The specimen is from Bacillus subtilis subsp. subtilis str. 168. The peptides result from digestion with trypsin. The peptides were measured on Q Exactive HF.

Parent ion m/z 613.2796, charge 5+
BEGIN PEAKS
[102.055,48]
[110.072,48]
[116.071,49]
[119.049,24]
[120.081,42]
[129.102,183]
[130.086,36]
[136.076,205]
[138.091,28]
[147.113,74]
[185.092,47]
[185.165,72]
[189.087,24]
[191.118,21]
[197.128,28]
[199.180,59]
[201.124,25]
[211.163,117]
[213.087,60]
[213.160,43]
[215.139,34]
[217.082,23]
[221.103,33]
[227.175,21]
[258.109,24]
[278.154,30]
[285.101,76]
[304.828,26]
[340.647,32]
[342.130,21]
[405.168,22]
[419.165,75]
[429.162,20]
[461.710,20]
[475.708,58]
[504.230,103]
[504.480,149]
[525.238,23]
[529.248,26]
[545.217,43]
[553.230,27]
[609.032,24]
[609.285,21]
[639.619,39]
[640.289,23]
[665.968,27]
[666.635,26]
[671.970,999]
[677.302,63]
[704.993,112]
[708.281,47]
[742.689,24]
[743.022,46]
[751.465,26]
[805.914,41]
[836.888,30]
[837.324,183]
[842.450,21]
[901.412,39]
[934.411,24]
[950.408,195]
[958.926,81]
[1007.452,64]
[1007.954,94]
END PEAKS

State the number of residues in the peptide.
The peptide has 25 residues.

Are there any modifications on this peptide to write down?
The answer is yes: oxidation on M1.

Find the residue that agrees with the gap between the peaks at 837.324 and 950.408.
The gap comes to 113.084. The residue that fits is leucine or isoleucine (L/I), residue mass 113.084.

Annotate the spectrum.
| m/z | ion |
|---|---|
| 147.113 | y1 +K |
| 278.154 | y2 +M |
| 529.248 | y13(3+) |
| 836.888 | y14(2+) +S |
| 901.412 | y15(2+) +E |
| 958.926 | y16(2+) +D |
| 639.619 | y16(3+) |
| 1007.452 | y17(2+) +P |
| 671.970 | y17(3+) |
| 704.993 | y18(3+) +V |
| 742.689 | y19(3+) +I |
| 285.101 | b2 +M[Oxidation]H |
| 545.217 | b4 +PY |
| 708.281 | b5 +Y |
| 837.324 | b6 +E |
| 419.165 | b6(2+) |
| 950.408 | b7 +I |
| 475.708 | b7(2+) |
| 525.238 | b8(2+) +V |
| 129.102 | y1-H2O |
| 130.086 | y1-NH3 |
| 553.230 | y4-NH3 |
| 221.103 | b2-CH4SO |
| 185.092 | PD-CO internal |
| 185.165 | IV-CO internal |
| 189.087 | ES-CO internal |
| 197.128 | VP internal |
| 201.124 | SI internal |
| 213.087 | PD internal |
| 213.160 | IV internal |
| 217.082 | ES internal |
| 342.130 | PDE internal |
| 429.162 | PDES internal |
| 102.055 | E immonium |
| 110.072 | H immonium |
| 136.076 | Y immonium |
| 743.022 | y19(3+) iso1 |
| 1007.954 | y17(2+) iso1 |

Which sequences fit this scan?
M[Oxidation]HPYYEIVPDESIKEEGESDKEYMK
Certainty: 0.99
Also possible: n/a